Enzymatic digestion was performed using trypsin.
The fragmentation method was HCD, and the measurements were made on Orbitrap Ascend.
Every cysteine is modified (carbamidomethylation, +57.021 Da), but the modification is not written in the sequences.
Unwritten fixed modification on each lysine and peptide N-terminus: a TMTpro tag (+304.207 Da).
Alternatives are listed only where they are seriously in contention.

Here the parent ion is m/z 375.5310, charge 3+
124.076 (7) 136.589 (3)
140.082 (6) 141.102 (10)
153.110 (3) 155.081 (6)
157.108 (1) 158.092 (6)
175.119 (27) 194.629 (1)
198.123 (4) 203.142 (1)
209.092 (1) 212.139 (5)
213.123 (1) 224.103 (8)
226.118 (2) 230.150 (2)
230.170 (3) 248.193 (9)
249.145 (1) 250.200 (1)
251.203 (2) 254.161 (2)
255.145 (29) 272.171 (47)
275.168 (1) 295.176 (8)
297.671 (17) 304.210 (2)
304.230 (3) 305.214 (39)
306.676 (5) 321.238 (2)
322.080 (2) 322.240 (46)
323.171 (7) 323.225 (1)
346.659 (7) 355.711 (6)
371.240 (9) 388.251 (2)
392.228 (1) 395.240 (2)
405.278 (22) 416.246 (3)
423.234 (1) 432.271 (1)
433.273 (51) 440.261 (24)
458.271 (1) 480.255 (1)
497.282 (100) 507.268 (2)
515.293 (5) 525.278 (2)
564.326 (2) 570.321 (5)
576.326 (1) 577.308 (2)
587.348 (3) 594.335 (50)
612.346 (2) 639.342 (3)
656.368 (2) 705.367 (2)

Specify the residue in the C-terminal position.
R, that is, arginine.

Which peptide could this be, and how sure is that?
QPGS(ph)VPR
Reliability: confident, 99%

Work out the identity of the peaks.
497.28 is y5-H3PO4; 433.27 is b1; 594.34 is y6-H3PO4; 272.17 is y2; 305.21 is cleaved tag; 255.15 is y2-NH3; 175.12 is y1; 440.26 is y4-H3PO4; 405.28 is a1; 297.67 is y6-H3PO4++; 371.24 is y3; 346.66 is y6++; 155.08 is internal-PG; 158.09 is y1-NH3; 570.32 is b3-NH3; 587.35 is b3; 136.59 is y2++; 254.16 is y2-H2O; 656.37 is b4-H3PO4; 322.08 is internal-PGS(ph); 157.11 is y1-H2O; 249.15 is y5-H3PO4++

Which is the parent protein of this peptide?
Disintegrin and metalloproteinase domain-containing protein 9 (ADAM9, Q13443), residues 749 to 755.

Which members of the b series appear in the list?
b1 and b3.